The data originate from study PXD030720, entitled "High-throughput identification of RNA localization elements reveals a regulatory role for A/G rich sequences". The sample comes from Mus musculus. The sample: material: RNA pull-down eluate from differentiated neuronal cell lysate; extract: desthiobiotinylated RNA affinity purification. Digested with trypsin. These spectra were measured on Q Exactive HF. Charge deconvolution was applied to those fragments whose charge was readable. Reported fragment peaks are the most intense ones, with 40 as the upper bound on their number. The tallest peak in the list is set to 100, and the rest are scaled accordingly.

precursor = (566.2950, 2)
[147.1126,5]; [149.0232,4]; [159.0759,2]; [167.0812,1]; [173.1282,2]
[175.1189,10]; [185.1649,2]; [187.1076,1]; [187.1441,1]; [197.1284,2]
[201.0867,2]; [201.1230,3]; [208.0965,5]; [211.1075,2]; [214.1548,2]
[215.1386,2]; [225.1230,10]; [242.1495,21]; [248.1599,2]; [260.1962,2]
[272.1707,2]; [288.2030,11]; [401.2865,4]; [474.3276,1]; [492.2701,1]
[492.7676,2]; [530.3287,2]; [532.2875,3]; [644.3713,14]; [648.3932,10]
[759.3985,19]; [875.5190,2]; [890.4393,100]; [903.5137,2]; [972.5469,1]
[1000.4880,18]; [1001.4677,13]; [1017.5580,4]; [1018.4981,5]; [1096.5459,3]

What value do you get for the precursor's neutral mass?
The m/z less the proton mass (1.00728), all multiplied by 2, is 1130.575 Da.

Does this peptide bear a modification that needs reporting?
Nope.

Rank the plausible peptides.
{"LQMDNELLR": "99%"}

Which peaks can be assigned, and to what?
ion	m/z
y7	890.4393
b2	242.1495
y6	759.3985
y8-H2O	1000.4880
y5	644.3713
y8-NH3	1001.4677
y2	288.2030
y1	175.1189
b2-NH3	225.1230
y8	1018.4981
y3	401.2865
y4	530.3287
a2	214.1548

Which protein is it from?
Upstream stimulatory factor 2 (Usf2, Q64705), residues 307 to 315.

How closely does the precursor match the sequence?
The calculated m/z equals 566.2950; accordingly, the error equals 0.0 ppm.

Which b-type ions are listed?
b2.

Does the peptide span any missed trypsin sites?
No missed cleavages.